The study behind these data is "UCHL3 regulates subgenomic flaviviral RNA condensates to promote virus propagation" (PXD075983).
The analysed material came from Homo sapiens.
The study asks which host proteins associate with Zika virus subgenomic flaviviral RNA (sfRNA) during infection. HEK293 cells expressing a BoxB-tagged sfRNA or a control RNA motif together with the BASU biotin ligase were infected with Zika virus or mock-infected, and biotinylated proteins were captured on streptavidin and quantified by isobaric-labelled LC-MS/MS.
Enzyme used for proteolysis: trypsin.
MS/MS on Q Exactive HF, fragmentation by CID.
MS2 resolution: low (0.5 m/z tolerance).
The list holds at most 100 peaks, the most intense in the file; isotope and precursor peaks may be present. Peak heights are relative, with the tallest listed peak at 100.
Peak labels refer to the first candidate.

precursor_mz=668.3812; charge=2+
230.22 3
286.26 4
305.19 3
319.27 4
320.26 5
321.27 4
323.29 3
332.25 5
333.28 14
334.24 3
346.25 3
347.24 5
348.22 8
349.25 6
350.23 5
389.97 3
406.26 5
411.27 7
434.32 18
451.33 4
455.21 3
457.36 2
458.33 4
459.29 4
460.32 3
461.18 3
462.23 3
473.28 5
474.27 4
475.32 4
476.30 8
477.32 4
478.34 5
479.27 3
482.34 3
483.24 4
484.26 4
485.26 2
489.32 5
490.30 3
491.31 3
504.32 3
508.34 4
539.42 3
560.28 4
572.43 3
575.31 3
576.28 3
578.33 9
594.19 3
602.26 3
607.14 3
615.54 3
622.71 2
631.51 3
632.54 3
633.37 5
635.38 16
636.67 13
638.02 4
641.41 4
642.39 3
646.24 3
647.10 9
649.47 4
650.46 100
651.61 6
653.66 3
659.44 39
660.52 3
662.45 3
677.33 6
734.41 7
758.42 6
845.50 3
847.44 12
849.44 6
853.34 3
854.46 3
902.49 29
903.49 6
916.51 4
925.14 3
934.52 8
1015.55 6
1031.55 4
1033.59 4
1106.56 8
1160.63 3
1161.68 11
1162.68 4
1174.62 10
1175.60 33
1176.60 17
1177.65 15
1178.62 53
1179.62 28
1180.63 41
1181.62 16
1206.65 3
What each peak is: y4 (489.32); y7 +VGL (758.42); y8 +S (845.50); y9 +G (902.49); b1 +(tmtpro)-E (434.32); b2 +G (491.31); b3 +S (578.33); b4 +V (677.33); b5 +G (734.41); b6 +L (847.44); b7 +S (934.52); b8 +V (1033.59); b9 +Q (1161.68); y6-H2O (641.41); b2-H2O (473.28); b3-H2O (560.28); b7-H2O (916.51); b8-H2O (1015.55); a1 (406.26); a4 (649.47); y9 isotope (903.49); b9 isotope (1162.68)
Suggested sequence: (tmtpro)-EGSVGLSVQR (99%)
Modifications: a TMTpro tag on the N-terminus | Mass error: -0.0 ppm | Intensity explained: 20% | Bonds covered: 9 of 9 | Order not fixed by the main ion series: none